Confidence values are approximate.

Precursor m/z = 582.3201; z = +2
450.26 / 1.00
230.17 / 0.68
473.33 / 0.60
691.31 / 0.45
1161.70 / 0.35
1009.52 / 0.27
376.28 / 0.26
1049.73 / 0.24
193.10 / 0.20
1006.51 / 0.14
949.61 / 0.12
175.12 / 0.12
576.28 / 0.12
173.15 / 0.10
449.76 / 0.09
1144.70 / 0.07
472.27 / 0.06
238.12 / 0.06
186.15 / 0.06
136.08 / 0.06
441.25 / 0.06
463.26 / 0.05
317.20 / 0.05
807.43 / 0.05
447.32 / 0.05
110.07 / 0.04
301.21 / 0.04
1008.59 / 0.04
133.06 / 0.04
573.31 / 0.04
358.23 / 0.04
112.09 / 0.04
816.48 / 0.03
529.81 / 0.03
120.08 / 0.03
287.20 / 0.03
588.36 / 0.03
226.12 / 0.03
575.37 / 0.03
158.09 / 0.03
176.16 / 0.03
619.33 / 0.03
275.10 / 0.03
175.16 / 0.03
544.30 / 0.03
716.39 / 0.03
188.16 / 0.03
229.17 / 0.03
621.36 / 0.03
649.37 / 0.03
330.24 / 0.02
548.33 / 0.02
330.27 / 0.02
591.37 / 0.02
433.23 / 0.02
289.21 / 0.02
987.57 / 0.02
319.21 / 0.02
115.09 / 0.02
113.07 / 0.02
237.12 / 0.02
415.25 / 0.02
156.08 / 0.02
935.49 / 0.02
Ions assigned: 230.17: cleaved tag, 473.33: y2, 691.31: b5, 376.28: y1, 576.28: b4, 317.20: b1, 573.31: parent-18^2, 588.36: y3, 289.21: a1
ID: (tmt)-SGSDDPK(tmt) (strong, 95%)
Chemical formula: C43[13C]8H84N10[15N]2O18 | Calculated mass: 1162.6236 Da | Share of listed intensity explained: 35% | Bond coverage: 4 of 6 | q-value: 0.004 | Protein match: Copper homeostasis periplasmic binding protein CopC (copC, Q0JZ59) | Protein's organism: Cupriavidus necator | Observed mass: 1162.626 Da | Cleavage: one end was not made by the enzyme

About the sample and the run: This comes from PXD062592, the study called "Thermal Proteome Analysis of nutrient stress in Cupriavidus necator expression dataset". The sample comes from Cupriavidus necator H16. Sample conditions: strain: H16; material: cells. Enzymatic digestion was performed using trypsin. Instrument = Q Exactive. Note that fragments of known charge are reported as if singly charged.